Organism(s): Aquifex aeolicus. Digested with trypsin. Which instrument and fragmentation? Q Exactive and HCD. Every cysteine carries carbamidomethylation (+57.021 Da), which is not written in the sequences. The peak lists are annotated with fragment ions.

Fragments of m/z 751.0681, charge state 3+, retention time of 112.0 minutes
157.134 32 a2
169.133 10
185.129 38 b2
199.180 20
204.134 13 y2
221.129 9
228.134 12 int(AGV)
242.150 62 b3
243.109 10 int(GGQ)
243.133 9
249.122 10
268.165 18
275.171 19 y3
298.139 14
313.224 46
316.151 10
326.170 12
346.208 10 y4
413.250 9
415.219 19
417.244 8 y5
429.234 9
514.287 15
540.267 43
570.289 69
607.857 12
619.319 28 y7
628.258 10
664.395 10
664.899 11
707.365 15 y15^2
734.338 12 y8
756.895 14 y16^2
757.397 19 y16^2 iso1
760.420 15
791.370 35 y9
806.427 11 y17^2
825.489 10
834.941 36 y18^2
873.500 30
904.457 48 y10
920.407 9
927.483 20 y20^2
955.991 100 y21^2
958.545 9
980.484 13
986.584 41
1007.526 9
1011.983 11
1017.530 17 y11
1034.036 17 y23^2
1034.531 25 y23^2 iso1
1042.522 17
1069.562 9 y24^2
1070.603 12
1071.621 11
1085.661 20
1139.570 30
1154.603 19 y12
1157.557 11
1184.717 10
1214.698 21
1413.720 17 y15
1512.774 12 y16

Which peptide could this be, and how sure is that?
  IAGVGGQGVVTSAHIIGN[Deamidated]AMAAAGK, probability 98%

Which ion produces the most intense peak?
For m/z 955.991, the assignment is y21^2: the last 21 residues (GGQGVVTSAHIIGNAMAAAGK), charge 2+.